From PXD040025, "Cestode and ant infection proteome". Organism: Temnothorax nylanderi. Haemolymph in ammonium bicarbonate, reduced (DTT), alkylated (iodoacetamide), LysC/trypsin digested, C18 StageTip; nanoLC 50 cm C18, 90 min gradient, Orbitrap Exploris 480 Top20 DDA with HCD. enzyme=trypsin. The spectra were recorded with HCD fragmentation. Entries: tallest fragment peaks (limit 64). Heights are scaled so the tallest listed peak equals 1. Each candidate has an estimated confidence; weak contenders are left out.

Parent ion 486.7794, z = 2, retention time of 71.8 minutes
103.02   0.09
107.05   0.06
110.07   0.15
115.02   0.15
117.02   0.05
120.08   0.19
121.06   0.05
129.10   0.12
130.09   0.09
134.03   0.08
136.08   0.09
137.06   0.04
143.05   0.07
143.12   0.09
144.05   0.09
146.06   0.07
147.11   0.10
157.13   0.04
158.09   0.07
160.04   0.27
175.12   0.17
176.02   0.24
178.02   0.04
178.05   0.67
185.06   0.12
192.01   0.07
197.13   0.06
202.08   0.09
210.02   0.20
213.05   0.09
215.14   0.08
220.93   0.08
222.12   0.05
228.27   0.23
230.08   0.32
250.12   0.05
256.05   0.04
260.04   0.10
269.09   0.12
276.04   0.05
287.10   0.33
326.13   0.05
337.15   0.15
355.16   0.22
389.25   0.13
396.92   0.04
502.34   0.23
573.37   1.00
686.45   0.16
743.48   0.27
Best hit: DNGIALTLR [0.99]
Monoisotopic mass: 971.5400 Da
Intensity explained: 40%
Bond coverage: 6 of 8
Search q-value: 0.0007
Precursor neutral mass: 971.544 Da
Order not shown by the fragments: D1-N2, T7-L8
Interpreted peaks:
103.02   0.09 <unassigned>
107.05   0.06 <unassigned>
110.07   0.15 <unassigned>
115.02   0.15 <unassigned>
117.02   0.05 <unassigned>
120.08   0.19 <unassigned>
121.06   0.05 <unassigned>
129.10   0.12 <unassigned>
130.09   0.09 <unassigned>
134.03   0.08 <unassigned>
136.08   0.09 <unassigned>
137.06   0.04 <unassigned>
143.05   0.07 <unassigned>
143.12   0.09 <unassigned>
144.05   0.09 <unassigned>
146.06   0.07 <unassigned>
147.11   0.10 <unassigned>
157.13   0.04 <unassigned>
158.09   0.07 <y(1)-NH3>
160.04   0.27 <unassigned>
175.12   0.17 <y(1)>
176.02   0.24 <unassigned>
178.02   0.04 <unassigned>
178.05   0.67 <unassigned>
185.06   0.12 <unassigned>
192.01   0.07 <unassigned>
197.13   0.06 <internal LT-H2O>
202.08   0.09 <a(2)>
210.02   0.20 <unassigned>
213.05   0.09 <b(2)-NH3>
215.14   0.08 <internal LT>
220.93   0.08 <unassigned>
222.12   0.05 <unassigned>
228.27   0.23 <unassigned>
230.08   0.32 <b(2)>
250.12   0.05 <unassigned>
256.05   0.04 <unassigned>
260.04   0.10 <unassigned>
269.09   0.12 <b(3)-H2O>
276.04   0.05 <unassigned>
287.10   0.33 <b(3)>
326.13   0.05 <unassigned>
337.15   0.15 <unassigned>
355.16   0.22 <unassigned>
389.25   0.13 <y(3)>
396.92   0.04 <unassigned>
502.34   0.23 <y(4)>
573.37   1.00 <y(5)>
686.45   0.16 <unassigned>
743.48   0.27 <y(7)>